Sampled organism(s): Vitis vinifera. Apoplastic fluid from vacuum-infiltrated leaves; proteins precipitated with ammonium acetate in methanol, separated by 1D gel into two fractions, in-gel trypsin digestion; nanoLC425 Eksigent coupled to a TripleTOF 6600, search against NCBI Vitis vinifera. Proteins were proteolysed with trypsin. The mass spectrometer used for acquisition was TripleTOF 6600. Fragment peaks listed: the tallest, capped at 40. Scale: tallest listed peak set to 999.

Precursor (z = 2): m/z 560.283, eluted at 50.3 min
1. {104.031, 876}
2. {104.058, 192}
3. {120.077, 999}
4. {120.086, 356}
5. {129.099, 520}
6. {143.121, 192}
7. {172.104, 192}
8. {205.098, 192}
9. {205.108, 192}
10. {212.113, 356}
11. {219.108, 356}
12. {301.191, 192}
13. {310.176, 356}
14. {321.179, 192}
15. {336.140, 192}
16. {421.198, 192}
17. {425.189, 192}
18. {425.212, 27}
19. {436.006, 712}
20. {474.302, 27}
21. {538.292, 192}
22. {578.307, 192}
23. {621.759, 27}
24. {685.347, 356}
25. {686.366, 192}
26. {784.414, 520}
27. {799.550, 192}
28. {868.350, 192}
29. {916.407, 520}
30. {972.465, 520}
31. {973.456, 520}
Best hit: FGMVFIDYK
Assignment confidence: 99%
Calculated monoisotopic mass: 1118.5471 Da | Matched intensity: 44% | Residues the ladder does not order: none
Ions assigned: 120.077 [a(1)], 129.099 [y(1)-18], 205.098 [b(2)], 310.176 [y(2)], 336.140 [b(3)], 425.212 [y(3)], 538.292 [y(4)], 685.347 [y(5)], 784.414 [y(6)], 972.465 [y(8)], 973.456 [b(8)]